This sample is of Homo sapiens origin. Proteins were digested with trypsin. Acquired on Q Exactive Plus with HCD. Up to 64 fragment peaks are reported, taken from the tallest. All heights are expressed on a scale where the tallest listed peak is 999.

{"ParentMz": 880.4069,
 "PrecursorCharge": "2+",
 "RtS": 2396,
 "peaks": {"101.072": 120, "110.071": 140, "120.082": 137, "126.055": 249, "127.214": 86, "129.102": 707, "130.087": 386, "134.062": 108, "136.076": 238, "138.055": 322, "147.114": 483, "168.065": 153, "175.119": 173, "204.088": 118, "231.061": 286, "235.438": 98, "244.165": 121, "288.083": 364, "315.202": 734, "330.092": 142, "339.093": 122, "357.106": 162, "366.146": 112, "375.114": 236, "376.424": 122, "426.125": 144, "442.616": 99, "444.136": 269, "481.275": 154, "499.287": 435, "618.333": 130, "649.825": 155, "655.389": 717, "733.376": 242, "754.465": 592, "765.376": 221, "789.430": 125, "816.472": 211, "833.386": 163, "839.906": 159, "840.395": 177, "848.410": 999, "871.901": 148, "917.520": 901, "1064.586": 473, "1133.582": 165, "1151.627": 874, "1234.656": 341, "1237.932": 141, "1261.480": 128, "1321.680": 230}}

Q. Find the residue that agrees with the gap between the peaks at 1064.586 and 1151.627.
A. The gap is 87.041, which matches serine (S), residue mass 87.032.

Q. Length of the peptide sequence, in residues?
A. The peptide is 16 residues long.

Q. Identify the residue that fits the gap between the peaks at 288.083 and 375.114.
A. It works out to 87.031, which fits serine (S) (residue mass 87.032).

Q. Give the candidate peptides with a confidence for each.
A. DDGSSM(ox)SFYVRPSPAK
Conf.: 99%

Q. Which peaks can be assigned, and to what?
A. y8 at 917.520, y10 at 1151.627, y3 at 315.202, y6 at 655.389, y1-18 at 129.102, y7 at 754.465, y1 at 147.114, y9 at 1064.586, y5 at 499.287, y1-17 at 130.087, b3 at 288.083, y11-64 at 1234.656, b2 at 231.061, b5-18 at 444.136, y14-64^2+ at 733.376, imm(Y) at 136.076, b4 at 375.114, y14^2+ at 765.376, b4-18 at 357.106, y11^2+ at 649.825, y5-18 at 481.275, imm(F) at 120.082

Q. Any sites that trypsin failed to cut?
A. No missed sites.

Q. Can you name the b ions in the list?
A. b2, b3 and b4.

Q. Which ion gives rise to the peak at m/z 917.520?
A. The ion y8 accounts for m/z 917.520: the last 8 residues (YVRPSPAK), charge 1+.

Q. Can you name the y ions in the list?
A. y1, y3, y5, y6, y7, y8, y9, y10, y11 and y14.